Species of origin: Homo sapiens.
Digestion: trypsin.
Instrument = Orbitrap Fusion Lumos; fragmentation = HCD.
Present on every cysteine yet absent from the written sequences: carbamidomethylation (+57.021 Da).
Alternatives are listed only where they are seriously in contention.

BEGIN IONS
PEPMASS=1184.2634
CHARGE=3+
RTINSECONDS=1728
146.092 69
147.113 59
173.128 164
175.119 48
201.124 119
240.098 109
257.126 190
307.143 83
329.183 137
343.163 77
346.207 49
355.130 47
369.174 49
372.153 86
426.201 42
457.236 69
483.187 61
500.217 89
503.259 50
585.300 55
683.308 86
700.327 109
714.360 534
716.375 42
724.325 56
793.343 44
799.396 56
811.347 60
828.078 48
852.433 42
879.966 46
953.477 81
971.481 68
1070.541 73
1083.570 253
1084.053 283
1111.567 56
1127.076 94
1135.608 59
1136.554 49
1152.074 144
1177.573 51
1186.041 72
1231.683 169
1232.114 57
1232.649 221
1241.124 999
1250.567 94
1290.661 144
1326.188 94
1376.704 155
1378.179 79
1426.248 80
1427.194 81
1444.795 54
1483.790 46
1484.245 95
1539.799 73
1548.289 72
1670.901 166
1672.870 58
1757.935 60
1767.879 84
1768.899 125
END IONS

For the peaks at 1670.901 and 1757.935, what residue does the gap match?
Peak-to-peak difference 87.034; matches serine (S), residue mass 87.032.

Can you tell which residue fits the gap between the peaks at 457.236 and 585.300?
They sit 128.064 apart, and that matches glutamine (Q) (residue mass 128.059).

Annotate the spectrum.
[(147.113, "y1+ +K"), (307.143, "y2+ +C"), (503.259, "y4+ +PV"), (714.360, "y7+ +PGG"), (1231.683, "y12+"), (1444.795, "y14+ +GR"), (1670.901, "y16+ +PE"), (1757.935, "y17+ +S"), (1083.570, "y21++"), (1127.076, "y22++ +S"), (1241.124, "y24++ +PM"), (1290.661, "y25++ +V"), (1326.188, "y26++ +A"), (1376.704, "y27++ +T"), (1426.248, "y28++ +V"), (201.124, "b2+ +SL"), (329.183, "b3+ +Q"), (457.236, "b4+ +Q"), (585.300, "b5+ +Q"), (700.327, "b6+ +D"), (799.396, "b7+ +V"), (971.481, "b9+ +TA"), (1070.541, "b10+ +V"), (1232.114, "y24-H2O++"), (683.308, "b6-NH3+"), (953.477, "b9-H2O+"), (173.128, "a2+"), (257.126, "internal QQ"), (343.163, "internal QDV"), (372.153, "internal QQD"), (500.217, "internal PMSPS")]

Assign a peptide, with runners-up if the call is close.
SLQQQDVTAVPMSPSSHSPEGRPPPLLPGGPVCK, 0.99

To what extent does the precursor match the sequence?
Error -0.7 ppm vs. calculated m/z 1184.2642.

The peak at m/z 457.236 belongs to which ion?
For m/z 457.236, the assignment is b4+: the first 4 residues (SLQQ), charge 1+.

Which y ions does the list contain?
y1, y2, y4, y7, y12, y14, y16, y17, y21, y22, y24, y25, y26, y27 and y28.

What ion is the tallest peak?
m/z 1241.124, ion y24++, the last 24 residues (PMSPSSHSPEGRPPPLLPGGPVCK), charge 2+.